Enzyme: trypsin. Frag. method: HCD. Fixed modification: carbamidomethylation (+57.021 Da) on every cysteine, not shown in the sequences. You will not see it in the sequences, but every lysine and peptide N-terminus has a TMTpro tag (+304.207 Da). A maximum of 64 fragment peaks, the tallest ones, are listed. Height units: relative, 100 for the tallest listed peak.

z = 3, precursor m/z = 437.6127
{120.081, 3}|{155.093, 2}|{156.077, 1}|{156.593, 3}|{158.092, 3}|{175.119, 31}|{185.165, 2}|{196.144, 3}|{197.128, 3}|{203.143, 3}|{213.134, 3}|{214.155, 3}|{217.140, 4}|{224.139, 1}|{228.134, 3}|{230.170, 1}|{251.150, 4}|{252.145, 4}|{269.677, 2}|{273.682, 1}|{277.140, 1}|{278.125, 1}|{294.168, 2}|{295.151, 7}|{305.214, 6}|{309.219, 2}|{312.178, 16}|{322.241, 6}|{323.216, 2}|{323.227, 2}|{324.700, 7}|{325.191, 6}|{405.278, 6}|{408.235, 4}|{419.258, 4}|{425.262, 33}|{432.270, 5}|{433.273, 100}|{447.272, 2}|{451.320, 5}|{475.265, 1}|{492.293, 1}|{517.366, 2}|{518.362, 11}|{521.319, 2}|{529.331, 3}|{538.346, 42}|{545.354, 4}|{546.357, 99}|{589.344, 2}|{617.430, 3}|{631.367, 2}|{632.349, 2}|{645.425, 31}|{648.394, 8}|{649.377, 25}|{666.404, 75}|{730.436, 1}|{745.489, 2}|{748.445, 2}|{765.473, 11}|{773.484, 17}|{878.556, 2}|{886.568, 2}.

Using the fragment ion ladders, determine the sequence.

The precursor ion at m/z 437.6127 carries charge 3+, so its neutral mass is 1309.816 Da.

y series, C-terminal residue first, counted from water plus a proton (19.018):
y1 175.119: +156.101 = R
y2 312.178: +137.059 = H
y3 425.262: +113.084 = L/I
y4 538.346: +113.084 = L/I
y5 666.404: +128.058 = Q
y6 765.473: +99.069 = V
y7 878.556: +113.083 = L/I
The gap from the last y ion to the whole peptide (MH+) is 432.27, which corresponds to Q with the terminal +304.21

b-ion series, N-terminus onward, starting at 1.007 (a proton):
b1 433.273: +432.266 = Q with the terminal +304.21
b2 546.357: +113.084 = L/I
b3 645.425: +99.068 = V
b4 773.484: +128.059 = Q
b5 886.568: +113.084 = L/I
What is left from the last b ion to MH+ less water: 406.24 = a gap of unknown composition

The peptide matched here is QLVQILHR; its mass is calculated as 1309.815 Da. These steps cannot tell L from I.

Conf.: very high, 99%
Peaks accounted for: 156.593 y_2²⁺, 158.092 y_1-NH3, 175.119 y_1, 213.134 y_3²⁺, 228.134 internal VQ, 251.150 internal LH, 269.677 y_4²⁺, 294.168 y_2-H2O, 295.151 y_2-NH3, 305.214 cleaved tag, 312.178 y_2, 325.191 y_5-NH3²⁺, 405.278 a_1, 408.235 y_3-NH3, 425.262 y_3, 433.273 b_1, 492.293 internal QILH, 518.362 a_2, 521.319 y_4-NH3, 529.331 b_2-NH3, 538.346 y_4, 546.357 b_2, 617.430 a_3, 645.425 b_3, 649.377 y_5-NH3, 666.404 y_5, 745.489 a_4, 748.445 y_6-NH3, 765.473 y_6, 773.484 b_4, 878.556 y_7, 886.568 b_5